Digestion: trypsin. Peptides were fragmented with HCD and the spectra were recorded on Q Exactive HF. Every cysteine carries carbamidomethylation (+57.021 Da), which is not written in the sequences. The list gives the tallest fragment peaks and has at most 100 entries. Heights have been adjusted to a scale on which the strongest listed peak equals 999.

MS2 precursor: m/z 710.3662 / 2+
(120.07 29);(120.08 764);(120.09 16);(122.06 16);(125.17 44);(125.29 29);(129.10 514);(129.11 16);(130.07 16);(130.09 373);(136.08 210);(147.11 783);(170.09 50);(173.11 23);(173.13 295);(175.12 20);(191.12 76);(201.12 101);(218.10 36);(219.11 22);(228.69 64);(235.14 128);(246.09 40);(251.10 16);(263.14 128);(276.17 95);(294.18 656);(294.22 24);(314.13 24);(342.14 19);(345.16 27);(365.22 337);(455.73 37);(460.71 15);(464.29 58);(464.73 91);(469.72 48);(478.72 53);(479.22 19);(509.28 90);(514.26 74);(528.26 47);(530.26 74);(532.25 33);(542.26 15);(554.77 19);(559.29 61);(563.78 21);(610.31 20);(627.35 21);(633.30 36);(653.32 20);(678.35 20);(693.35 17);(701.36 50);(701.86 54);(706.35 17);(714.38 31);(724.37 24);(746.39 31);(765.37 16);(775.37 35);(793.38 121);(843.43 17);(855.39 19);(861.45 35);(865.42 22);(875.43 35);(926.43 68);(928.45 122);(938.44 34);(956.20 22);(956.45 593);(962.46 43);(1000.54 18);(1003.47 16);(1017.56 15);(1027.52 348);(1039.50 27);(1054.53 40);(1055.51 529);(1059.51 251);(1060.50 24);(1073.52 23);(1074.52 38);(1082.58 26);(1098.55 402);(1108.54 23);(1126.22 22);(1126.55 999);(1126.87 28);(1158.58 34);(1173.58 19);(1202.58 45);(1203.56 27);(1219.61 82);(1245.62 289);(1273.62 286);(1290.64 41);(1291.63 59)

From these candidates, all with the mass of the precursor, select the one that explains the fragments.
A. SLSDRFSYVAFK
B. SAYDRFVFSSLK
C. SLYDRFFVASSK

SLSDRFSYVAFK, option A.

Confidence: 99%
Peak assignments:
147.11  y1
294.18  y2
365.22  y3
464.29  y4
627.35  y5
714.38  y6
861.45  y7
1017.56  y8
509.28  y8^2
1219.61  y10
610.31  y10^2
201.12  b2
559.29  b5
706.35  b6
793.38  b7
956.45  b8
478.72  b8^2
1055.51  b9
528.26  b9^2
1126.55  b10
563.78  b10^2
1273.62  b11
129.10  y1-H2O
130.09  y1-NH3
276.17  y2-H2O
843.43  y7-H2O
1202.58  y10-NH3
542.26  b5-NH3
775.37  b7-H2O
938.44  b8-H2O
469.72  b8-H2O^2
1108.54  b10-H2O
554.77  b10-H2O^2
173.13  a2
678.35  a6
928.45  a8
1027.52  a9
1098.55  a10
1245.62  a11
701.36  parent-H2O^2
701.86  parent-NH3^2
191.12  AF-CO internal
219.11  AF internal
235.14  YV-CO internal
251.10  SY internal
263.14  YV internal
120.08  F immonium
129.11  R immonium
136.08  Y immonium